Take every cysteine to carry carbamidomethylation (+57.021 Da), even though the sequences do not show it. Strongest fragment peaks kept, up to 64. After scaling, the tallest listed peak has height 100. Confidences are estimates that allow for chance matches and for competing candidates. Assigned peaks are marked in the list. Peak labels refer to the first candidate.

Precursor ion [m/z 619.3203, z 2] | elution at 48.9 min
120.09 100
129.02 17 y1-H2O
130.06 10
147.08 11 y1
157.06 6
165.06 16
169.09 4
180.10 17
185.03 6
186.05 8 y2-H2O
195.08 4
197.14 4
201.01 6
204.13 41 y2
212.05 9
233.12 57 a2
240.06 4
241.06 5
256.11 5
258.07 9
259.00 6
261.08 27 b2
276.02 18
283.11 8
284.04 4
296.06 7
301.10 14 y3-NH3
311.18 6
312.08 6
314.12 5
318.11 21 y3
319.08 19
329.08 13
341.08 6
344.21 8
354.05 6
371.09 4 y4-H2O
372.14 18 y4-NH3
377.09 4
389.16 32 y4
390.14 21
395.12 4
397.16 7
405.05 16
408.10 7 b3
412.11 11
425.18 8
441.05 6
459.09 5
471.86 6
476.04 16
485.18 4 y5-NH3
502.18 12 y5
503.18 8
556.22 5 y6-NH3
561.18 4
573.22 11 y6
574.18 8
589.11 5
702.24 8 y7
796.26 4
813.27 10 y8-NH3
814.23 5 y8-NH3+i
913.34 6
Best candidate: FLM[Oxidation]QEAIANGK [almost certain]
Monoisotopic mass: 1236.6173 Da; Precursor mass error: +7.1 ppm; Backbone bonds with an ion: 9 of 10; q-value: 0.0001; Measured neutral mass: 1236.626 Da; Residues the ladder does not order: F1-L2

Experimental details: Species listed for the study: Vibrio cholerae O1 biovar El Tor str. N16961 and Vibrio phage ICP1_2006_E. Sample conditions: strain: ICP1_2006_Dha_E deltaCRISPR deltacas2-3; material: purified ICP1 virions; genotype: PLE-negative host; treatment: infection with ICP1_2006_Dha_E deltaCRISPR deltacas2-3 at MOI 2.5. The protease here was trypsin. The peptide ions were fragmented by HCD; the mass spectrometer was Orbitrap Fusion Lumos. Low-resolution MS/MS; allow 0.5 m/z on fragment masses.